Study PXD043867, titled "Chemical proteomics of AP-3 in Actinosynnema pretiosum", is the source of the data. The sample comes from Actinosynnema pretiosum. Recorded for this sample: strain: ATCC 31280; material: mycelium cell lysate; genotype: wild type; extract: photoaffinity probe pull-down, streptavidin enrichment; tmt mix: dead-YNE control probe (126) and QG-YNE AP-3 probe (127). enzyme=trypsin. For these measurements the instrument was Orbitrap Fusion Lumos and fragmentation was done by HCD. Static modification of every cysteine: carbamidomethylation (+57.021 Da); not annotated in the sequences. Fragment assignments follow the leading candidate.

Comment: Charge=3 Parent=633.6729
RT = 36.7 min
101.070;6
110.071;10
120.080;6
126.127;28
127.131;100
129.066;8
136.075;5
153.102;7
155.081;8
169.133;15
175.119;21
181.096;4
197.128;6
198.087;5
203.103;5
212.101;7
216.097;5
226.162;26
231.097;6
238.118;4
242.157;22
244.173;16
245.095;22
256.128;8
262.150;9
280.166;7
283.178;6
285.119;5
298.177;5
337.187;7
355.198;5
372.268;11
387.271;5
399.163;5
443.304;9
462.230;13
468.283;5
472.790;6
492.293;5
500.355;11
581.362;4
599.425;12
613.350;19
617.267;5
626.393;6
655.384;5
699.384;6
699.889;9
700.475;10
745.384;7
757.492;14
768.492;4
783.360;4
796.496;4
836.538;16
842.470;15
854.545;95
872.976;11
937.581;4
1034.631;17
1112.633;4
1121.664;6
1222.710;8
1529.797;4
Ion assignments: 175.119 is y1 | 387.271 is y3 | 500.355 is y4 | 599.425 is y5 | 700.475 is y6 | 757.492 is y7 | 854.545 is y8 | 129.066 is b2 | 216.097 is b3 | 836.538 is y8-H2O | 937.581 is y9-CH4SO | 492.293 is y9-H2O++ | 1034.631 is y10-CH4SO | 1121.664 is y11-CH4SO | 1222.710 is y12-CH4SO | 198.087 is b3-H2O | 285.119 is b4-H2O | 399.163 is b6-H2O | 783.360 is b10-H2O | 101.070 is a2 | 212.101 is internal GGP | 238.118 is internal PGT-H2O | 256.128 is internal PGT | 280.166 is internal PVT-H2O | 298.177 is internal PVT | 355.198 is internal GPVT | 468.283 is internal PGTVL | 581.362 is internal PGTVLL
Possible sequences: {"GASSGGPVTSPM(+15.99)PGTVLLVR": "90%"}
Modifications: oxidation on M12 | Calculated monoisotopic mass: 1897.9931 Da | Precursor mass error: +2.0 ppm | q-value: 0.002 | Residues whose order the peaks leave open: G1-A2, S4-M12, L18-V19